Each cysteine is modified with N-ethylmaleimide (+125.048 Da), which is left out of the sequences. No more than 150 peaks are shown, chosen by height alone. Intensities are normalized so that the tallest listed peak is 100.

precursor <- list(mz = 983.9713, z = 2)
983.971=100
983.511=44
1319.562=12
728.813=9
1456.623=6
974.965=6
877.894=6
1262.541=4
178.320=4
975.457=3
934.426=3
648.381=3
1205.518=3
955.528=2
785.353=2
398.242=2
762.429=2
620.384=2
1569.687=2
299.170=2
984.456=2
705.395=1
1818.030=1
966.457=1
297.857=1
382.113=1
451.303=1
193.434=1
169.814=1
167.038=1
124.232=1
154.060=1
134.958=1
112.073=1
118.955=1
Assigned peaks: y11 (1205.518), y12 +G (1262.541), y13 +G (1319.562), y14 +H (1456.623), y14²⁺ (728.813), y15 +L (1569.687), y15²⁺ (785.353), y17²⁺ +GQ (877.894), y18²⁺ +L (934.426), b4 (398.242), b6 +LH (648.381), b7 +G (705.395), b8 +G (762.429), a6 (620.384), parent-H2O²⁺ (974.965), parent²⁺ (983.971), internal LGQ (299.170)
Shortlist:
- VLGQLHGGPSSCSATGTNR [0.90]
Formula: C80H131N27O29S
Theoretical neutral mass: 1965.9327 Da
Error: -2.4 ppm
Bonds covered: 7 of 18
Organism: Achromobacter lyticus
Precursor neutral mass: 1965.928 Da

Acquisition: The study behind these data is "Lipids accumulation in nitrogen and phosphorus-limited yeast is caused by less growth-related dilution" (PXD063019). Organisms in this study: Yarrowia lipolytica and Rhodotorula toruloides. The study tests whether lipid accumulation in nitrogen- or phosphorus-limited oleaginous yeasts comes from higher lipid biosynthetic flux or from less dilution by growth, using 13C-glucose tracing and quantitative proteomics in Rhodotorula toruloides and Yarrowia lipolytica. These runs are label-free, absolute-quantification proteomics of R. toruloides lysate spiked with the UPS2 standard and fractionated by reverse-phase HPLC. Conditions of this sample: strain: IFO0880; material: cells; method: label-free data-dependent acquisition, Orbitrap Fusion Lumos. The digest was prepared with trypsin. Fragmentation by HCD.